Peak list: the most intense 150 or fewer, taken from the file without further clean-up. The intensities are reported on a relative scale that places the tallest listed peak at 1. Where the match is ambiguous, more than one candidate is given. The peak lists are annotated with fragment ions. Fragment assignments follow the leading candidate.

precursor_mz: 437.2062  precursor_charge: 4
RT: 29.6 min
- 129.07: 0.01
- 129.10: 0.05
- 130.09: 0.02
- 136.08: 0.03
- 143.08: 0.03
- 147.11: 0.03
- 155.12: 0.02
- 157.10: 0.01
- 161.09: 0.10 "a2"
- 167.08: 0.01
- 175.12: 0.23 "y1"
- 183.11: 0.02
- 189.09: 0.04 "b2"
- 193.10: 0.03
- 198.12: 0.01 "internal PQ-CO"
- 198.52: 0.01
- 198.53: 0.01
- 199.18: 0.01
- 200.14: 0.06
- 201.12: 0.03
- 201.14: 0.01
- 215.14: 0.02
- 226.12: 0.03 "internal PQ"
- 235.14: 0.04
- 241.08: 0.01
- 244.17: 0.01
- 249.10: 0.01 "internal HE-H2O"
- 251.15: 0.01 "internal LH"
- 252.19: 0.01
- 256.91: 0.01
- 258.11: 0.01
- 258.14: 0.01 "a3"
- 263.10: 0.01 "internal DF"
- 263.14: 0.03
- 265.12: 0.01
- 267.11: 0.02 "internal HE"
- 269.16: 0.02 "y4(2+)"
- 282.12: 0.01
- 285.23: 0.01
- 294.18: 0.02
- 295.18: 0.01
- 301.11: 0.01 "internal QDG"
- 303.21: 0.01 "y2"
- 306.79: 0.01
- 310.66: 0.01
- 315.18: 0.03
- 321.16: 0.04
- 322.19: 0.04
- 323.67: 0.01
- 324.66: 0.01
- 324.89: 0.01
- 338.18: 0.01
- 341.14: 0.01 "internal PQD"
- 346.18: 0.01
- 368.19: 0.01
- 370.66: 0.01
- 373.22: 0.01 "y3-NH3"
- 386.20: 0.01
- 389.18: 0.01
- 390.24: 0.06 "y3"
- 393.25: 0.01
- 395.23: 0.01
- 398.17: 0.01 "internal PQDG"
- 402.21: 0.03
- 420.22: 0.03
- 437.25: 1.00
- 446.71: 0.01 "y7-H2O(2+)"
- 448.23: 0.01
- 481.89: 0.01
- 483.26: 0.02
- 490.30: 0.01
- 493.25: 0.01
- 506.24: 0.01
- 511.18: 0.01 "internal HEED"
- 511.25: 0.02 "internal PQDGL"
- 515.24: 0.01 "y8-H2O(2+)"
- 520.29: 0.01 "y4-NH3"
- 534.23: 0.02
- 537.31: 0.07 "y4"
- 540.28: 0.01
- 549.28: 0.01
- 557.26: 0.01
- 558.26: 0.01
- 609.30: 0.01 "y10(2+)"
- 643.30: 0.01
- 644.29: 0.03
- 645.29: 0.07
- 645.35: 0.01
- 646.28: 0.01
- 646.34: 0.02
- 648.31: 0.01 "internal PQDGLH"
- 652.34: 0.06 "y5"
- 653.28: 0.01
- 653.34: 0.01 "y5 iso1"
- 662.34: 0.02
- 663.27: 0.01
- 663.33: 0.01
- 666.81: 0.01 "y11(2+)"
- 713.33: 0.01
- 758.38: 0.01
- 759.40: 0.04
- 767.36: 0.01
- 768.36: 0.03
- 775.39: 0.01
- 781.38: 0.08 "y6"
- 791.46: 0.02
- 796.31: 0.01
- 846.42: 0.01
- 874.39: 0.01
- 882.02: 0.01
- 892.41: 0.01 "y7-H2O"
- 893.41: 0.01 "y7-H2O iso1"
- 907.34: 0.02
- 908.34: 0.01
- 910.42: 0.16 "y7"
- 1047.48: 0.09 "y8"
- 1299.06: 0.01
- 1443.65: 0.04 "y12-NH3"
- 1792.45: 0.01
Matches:
#1 TSPQDGLHEEDFSKR (0.99)
Modifications: none | Elemental formula: C73H112N22O28 | Calculated mass: 1744.8016 Da | Matched intensity: 34% | Bond coverage: 11 of 14 | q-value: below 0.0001 | Observed mass: 1744.796 Da | Residues whose order the peaks leave open: T1-S2, P3-Q4, G6-L7

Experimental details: The sample was taken from Schistosoma mansoni. Sample details: material: esophageal fragment of adult worm; time: adult, 45 days after mouse infection. The proteins were cleaved with trypsin. The mass spectrometer used for acquisition was Q Exactive HF.